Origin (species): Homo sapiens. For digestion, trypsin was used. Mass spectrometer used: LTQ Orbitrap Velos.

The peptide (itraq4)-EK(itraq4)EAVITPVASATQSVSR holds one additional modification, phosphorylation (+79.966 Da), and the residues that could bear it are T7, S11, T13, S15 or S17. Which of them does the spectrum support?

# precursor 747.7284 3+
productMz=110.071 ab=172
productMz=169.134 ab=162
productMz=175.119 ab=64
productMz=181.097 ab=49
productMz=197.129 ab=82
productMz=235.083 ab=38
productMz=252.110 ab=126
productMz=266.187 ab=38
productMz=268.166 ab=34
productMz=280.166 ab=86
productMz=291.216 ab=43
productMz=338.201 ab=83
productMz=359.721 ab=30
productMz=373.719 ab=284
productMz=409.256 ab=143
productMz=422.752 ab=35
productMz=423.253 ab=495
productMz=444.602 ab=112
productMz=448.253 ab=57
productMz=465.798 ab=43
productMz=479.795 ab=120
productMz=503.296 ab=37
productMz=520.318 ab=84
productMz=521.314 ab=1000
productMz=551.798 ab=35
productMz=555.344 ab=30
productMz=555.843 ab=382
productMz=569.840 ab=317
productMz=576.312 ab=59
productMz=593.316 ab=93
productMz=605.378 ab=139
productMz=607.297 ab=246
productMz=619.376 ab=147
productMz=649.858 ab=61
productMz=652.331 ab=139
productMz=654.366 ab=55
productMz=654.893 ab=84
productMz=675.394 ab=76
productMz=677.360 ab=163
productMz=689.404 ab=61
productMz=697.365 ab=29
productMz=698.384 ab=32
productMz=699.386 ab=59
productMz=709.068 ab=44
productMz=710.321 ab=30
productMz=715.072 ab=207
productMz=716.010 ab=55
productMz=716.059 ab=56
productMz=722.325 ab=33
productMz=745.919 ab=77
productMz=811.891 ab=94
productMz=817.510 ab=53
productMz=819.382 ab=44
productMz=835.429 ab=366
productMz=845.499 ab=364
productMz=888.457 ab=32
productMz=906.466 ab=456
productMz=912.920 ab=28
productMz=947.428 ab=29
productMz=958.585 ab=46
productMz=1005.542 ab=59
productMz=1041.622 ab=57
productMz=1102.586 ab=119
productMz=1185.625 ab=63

A modification at T7 accounts for y8 at 835.429, y9 at 906.466 and y11 at 1102.586, whereas one at S11 does not. T7, not T13, is consistent with y6 at 677.360, y8 at 835.429 and y9 at 906.466. Agreement with y6 at 677.360, y8 at 835.429 and y9 at 906.466 is found for T7 but not for S15. The site is T7, and the peptide is written (itraq4)-EK(itraq4)EAVIT(ph)PVASATQSVSR.

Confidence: 99%
Annotated peaks:
int. PV-CO: 169.134
y1: 175.119
int. PV: 197.129
int. PVA: 268.166
b3++: 338.201
b4++: 373.719
b5++: 423.253
y4: 448.253
b6++: 479.795
b7-H3PO4++: 521.314
y11++: 551.798
b8-H3PO4++: 569.840
y5: 576.312
y12-H3PO4++: 593.316
b9-H3PO4++: 619.376
y13-H3PO4++: 649.858
b10-H3PO4++: 654.893
b3: 675.394
y6: 677.360
y14-H3PO4++: 699.386
prec-H3PO4+++: 715.072
a5: 817.510
y8: 835.429
b5: 845.499
y9-H2O: 888.457
y9: 906.466
b6: 958.585
y10: 1005.542
b7-H3PO4: 1041.622
y11: 1102.586
y12-H3PO4: 1185.625